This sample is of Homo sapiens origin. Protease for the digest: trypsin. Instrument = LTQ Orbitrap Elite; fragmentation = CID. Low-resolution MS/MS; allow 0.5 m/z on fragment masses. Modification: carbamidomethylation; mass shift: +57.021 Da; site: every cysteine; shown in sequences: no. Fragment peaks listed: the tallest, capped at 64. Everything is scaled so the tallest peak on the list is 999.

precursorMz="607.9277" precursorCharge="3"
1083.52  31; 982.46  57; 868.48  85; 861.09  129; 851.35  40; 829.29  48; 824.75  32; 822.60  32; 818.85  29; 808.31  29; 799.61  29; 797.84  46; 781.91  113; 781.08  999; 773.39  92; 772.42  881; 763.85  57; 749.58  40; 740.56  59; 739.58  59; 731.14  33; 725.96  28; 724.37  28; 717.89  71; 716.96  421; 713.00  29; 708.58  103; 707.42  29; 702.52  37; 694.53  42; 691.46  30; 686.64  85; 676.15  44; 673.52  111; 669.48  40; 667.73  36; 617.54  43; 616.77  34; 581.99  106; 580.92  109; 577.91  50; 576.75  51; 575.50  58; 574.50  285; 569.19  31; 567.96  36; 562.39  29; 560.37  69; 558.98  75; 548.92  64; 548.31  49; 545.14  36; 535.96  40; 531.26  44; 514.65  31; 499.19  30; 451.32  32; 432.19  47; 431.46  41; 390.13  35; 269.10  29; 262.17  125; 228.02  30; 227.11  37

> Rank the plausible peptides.
TCQSLHINEM[+15.9949]CQER, 99%

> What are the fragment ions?
b2 (262.17), b3 (390.13), y3 (432.19), y8^2 (548.31), y13^3 or y4-18 (574.50), y10^2 (673.52), y11^2 (716.96), y12^2 (781.08), y13^2 (861.09), y6 (868.48), y7 (982.46), b9 (1083.52)

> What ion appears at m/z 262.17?
m/z: 262.17 | Ion: b2 | Description: the first 2 residues (TC), charge 1+

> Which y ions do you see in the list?
y3, y6, y7, y8, y10, y11, y12 and y13.

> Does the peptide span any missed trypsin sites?
None present.